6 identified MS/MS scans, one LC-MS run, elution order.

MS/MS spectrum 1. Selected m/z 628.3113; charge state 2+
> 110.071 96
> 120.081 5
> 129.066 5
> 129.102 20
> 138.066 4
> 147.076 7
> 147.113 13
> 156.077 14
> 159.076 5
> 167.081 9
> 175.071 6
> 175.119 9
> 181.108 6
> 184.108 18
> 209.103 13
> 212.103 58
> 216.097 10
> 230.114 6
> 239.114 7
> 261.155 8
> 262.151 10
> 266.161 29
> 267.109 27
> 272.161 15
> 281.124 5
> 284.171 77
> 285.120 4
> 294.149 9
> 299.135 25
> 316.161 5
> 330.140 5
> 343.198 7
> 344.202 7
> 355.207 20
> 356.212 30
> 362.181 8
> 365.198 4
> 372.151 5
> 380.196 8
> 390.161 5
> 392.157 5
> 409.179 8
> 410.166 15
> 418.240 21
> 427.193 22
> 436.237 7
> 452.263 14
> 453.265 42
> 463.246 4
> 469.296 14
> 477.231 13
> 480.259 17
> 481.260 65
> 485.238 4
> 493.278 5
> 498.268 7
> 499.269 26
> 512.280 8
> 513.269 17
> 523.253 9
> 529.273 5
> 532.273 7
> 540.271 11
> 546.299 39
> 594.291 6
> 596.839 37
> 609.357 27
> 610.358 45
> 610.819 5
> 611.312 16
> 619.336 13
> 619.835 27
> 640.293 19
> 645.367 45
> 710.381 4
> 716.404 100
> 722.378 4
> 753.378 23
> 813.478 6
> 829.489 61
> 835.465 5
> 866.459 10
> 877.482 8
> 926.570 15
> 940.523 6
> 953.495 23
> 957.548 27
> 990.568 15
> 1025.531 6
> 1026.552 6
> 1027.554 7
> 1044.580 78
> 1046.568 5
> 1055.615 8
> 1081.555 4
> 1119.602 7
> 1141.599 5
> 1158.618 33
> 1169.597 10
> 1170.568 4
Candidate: SSQSLLYSENK 90%
Mods: none
Error: -0.9 ppm
Neutral mass: 1254.608 Da
Ion assignments:
mz,ion
129.102,y1-H2O
147.076,a2
147.113,y1
175.071,b2
261.155,y2
285.120,b3-H2O
372.151,b4-H2O
390.161,b4
477.231,y4
485.238,b5-H2O
532.273,y9-H2O 2+
640.293,y5
753.378,y6
866.459,y7
953.495,y8
1081.555,y9
Likely interfering peptide: HEIIQTLQM(ox)K, charge 2, m/z 628.84; its peaks: b2 267.109, y2 294.149, b3 380.196, b4 493.278, b6 722.378, b7 835.465, y7 877.482, y8 990.568, y9 1119.602

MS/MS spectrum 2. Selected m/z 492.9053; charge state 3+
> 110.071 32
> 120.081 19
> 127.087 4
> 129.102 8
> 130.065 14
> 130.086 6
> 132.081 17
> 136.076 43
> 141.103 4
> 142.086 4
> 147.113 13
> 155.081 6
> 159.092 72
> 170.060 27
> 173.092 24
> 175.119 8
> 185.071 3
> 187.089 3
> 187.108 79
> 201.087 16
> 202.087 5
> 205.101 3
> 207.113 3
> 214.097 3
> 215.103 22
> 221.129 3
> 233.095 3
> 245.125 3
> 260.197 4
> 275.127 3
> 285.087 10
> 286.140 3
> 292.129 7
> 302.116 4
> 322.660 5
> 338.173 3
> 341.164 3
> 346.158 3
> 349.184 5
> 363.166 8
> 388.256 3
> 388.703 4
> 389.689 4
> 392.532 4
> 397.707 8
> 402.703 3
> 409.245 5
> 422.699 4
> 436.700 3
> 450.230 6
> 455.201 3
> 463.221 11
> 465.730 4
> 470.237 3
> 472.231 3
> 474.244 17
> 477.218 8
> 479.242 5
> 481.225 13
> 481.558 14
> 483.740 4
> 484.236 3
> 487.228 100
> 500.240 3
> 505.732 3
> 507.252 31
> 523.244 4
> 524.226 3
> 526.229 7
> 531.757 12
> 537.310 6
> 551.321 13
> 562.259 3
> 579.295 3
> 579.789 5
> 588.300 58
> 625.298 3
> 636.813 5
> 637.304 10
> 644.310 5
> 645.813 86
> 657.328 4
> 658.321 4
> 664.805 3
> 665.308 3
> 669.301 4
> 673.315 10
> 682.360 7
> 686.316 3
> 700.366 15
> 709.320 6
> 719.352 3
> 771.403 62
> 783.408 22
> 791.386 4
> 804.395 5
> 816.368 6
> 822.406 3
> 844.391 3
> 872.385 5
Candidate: WDLDRFHGTSSR 99%
Mods: none
Error: +2.4 ppm
Source protein: Carbamoyl-phosphate synthase [ammonia], mitochondrial (Cps1, P07756)
Neutral mass: 1475.694 Da
Ion assignments:
mz,ion
110.071,H immonium
120.081,F immonium
159.092,W immonium
175.119,y1
245.125,y2-NH3
302.116,b2
322.660,y6 2+
349.184,y3
392.532,y10 3+
450.230,y4
465.730,y8-NH3 2+
474.244,y8 2+
477.218,b7-NH3 2+
487.228,precursor-NH3 3+
505.732,b8-NH3 2+
507.252,y5
523.244,y9-NH3 2+
531.757,y9 2+
579.295,y10-H2O 2+
579.789,y10-NH3 2+
588.300,y10 2+
636.813,y11-H2O 2+
637.304,y11-NH3 2+
644.310,y6
645.813,y11 2+
669.301,b5-NH3
791.386,y7
816.368,b6-NH3
Likely interfering peptide: DVAYQYVK, charge 2, m/z 493.26; its peaks: y1 147.113, b2 215.103, b3 286.140, y3 409.245, y5 700.366, y6 771.403

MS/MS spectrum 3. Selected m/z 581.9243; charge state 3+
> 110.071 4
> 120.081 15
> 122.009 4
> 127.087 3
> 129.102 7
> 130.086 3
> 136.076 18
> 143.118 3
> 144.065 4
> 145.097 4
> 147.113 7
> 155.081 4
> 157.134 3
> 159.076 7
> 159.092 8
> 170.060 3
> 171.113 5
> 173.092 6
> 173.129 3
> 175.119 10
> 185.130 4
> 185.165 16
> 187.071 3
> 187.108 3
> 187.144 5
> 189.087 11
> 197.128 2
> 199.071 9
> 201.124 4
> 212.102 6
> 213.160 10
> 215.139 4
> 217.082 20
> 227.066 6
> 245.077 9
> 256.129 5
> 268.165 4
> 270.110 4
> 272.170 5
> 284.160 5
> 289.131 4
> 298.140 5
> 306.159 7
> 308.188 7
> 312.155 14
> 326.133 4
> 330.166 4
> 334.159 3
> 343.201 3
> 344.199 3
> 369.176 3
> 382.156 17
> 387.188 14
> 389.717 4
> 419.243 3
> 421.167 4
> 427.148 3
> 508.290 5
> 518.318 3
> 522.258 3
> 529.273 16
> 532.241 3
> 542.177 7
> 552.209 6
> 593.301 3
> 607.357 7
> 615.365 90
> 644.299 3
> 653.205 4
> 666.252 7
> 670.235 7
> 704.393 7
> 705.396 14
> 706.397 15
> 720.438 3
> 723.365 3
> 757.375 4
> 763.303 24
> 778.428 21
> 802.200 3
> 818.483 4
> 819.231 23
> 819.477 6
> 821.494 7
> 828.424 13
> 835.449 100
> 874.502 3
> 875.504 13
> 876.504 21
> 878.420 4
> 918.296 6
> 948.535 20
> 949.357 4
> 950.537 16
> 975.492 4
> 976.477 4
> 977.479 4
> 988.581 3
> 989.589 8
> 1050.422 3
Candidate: ASSVTTFTGEPNMC(mmts)PR 90%
Mods: methylthio (MMTS) blocking on C14
Error: +4.8 ppm
Neutral mass: 1742.751 Da
Ion assignments:
mz,ion
120.081,F immonium
159.076,b2
175.119,y1
272.170,y2
382.156,y6 2+
421.167,y3
552.209,y4
666.252,y5
763.303,y6
1050.422,y9

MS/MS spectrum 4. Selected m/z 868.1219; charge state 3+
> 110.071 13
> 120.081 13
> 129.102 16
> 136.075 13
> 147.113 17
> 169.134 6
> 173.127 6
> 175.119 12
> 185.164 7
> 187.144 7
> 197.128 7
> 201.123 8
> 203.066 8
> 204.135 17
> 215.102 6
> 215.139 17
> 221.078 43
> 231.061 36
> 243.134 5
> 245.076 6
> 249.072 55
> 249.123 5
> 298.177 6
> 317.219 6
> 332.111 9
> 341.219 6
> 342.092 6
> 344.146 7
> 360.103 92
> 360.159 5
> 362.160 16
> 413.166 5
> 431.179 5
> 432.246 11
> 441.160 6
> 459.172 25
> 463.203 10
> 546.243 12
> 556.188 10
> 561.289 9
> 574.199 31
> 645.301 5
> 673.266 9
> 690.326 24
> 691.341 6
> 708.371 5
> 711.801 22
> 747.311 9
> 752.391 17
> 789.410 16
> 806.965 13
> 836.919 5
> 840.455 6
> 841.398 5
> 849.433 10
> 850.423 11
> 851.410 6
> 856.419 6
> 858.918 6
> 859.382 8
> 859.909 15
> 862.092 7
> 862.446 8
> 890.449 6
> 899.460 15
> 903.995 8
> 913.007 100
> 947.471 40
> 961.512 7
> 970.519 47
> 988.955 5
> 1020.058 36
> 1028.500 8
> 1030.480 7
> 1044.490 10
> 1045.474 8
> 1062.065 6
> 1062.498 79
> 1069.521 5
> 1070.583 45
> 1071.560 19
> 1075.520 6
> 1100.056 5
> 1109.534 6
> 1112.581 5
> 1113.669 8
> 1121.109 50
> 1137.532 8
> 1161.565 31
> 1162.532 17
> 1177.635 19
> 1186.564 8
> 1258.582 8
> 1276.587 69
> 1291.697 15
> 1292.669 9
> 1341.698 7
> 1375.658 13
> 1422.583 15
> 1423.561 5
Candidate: C(mmts)VLTTVDPDTGIIDRKEPLETLK 90%
Mods: methylthio (MMTS) blocking on C1
Error: +1.7 ppm
Source protein: Mitochondrial amidoxime reducing component 2 (Mtarc2, O88994)
Neutral mass: 2601.344 Da
Ion assignments:
mz,ion
129.102,y1-H2O
147.113,y1
221.078,a2
231.061,b2-H2O
249.072,b2
344.146,b3-H2O
362.160,b3
463.203,b4
546.243,b5-H2O
645.301,b6-H2O
806.965,y14 2+
862.446,precursor-NH3 3+
903.995,y16-H2O 2+
913.007,y16 2+
961.512,y17-H2O 2+
970.519,y17 2+
1020.058,y18 2+
1062.065,y19-NH3 2+
1070.583,y19 2+
1112.581,y20-NH3 2+
1113.669,y9
1121.109,y20 2+
1177.635,y21 2+

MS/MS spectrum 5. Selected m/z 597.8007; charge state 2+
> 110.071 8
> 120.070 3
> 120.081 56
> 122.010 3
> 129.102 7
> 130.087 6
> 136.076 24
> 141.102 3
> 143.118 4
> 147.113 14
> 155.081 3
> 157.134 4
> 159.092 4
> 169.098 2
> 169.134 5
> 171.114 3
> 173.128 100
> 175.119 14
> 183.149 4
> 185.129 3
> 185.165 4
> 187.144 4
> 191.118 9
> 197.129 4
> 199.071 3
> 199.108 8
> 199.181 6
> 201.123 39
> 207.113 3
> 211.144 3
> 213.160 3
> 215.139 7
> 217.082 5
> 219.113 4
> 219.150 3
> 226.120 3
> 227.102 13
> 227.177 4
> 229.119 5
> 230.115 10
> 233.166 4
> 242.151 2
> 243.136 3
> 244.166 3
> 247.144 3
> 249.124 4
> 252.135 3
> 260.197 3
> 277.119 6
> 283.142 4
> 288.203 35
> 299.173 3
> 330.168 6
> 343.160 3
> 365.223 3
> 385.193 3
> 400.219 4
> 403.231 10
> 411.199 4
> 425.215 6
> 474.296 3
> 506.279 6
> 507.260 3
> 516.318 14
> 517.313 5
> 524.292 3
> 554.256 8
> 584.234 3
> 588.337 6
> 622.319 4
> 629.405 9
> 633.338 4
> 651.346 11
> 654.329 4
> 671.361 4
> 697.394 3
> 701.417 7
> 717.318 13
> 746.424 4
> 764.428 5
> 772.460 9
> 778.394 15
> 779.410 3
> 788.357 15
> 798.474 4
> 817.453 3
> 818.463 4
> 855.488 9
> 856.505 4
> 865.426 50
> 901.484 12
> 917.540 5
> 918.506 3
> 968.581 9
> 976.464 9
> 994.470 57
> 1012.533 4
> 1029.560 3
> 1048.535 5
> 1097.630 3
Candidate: SLESC(mmts)LLDLR 99%
Mods: methylthio (MMTS) blocking on C5
Error: +7.0 ppm
Source protein: Family with sequence similarity 83, member H (Fam83h, A0A0G2K8J4)
Neutral mass: 1193.587 Da
Ion assignments:
mz,ion
173.128,a2
175.119,y1
199.071,int. ES-H2O
199.181,int. LL-CO
201.123,b2
215.139,int. LE-CO
217.082,int. ES
227.177,int. LL
229.119,int. LD
243.136,int. LE
288.203,y2
330.168,b3
403.231,y3
516.318,y4
629.405,y5
778.394,y6
865.426,y7
976.464,y8-H2O
994.470,y8
Likely interfering peptide: AFPANGALFLAYEYSR, charge 3, m/z 597.30; its peaks: b2 219.113, y3 425.215, y4 554.256, y5 717.318, y6 788.357

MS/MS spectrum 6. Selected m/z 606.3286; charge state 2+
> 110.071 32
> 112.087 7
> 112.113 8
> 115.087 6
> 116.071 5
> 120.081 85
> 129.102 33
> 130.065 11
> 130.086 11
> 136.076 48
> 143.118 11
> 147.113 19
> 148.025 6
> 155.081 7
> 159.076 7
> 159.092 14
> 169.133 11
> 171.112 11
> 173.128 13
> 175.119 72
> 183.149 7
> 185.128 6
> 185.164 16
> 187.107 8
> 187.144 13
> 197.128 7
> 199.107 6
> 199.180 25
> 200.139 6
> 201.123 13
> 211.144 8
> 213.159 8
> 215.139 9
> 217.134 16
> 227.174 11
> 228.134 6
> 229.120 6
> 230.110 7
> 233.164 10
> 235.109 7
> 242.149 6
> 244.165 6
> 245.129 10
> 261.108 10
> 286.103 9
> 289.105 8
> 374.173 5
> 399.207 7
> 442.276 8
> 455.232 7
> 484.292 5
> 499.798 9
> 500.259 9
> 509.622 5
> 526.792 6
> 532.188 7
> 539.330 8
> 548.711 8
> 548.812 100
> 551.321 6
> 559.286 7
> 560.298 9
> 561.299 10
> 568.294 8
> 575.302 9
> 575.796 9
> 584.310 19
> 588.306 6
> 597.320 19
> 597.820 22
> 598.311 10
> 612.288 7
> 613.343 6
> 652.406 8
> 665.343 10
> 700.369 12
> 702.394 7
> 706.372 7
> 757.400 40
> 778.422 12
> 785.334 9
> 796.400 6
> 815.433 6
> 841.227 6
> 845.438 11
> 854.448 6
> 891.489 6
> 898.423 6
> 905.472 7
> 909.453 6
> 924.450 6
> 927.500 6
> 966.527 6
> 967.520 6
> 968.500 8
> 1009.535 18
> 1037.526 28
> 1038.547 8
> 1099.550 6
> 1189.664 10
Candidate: KASAPEKTHSR 98%
Mods: none
Error: +0.7 ppm
Neutral mass: 1210.643 Da
Ion assignments:
mz,ion
110.071,H immonium
112.087,R-NH3 immonium
175.119,y1
200.139,b2
228.134,b5 2+
245.129,y2-NH3
399.207,y3
500.259,y4
584.310,b6
597.320,precursor-H2O 2+
597.820,precursor-NH3 2+
757.400,y6
854.448,y7
1037.526,b10

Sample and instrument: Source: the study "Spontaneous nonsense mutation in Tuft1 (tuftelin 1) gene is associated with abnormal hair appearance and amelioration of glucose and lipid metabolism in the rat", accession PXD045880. Source species: Rattus norvegicus. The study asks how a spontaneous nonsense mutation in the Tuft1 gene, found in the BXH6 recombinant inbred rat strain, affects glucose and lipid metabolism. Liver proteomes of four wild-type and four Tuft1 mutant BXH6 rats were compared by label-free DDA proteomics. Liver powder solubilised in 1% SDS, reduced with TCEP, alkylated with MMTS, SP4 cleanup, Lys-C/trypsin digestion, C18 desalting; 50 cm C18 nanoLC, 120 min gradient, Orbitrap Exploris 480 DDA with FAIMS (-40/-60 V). Protein digestion was performed with trypsin. The instrument was Orbitrap Exploris 480, and the fragmentation method was HCD.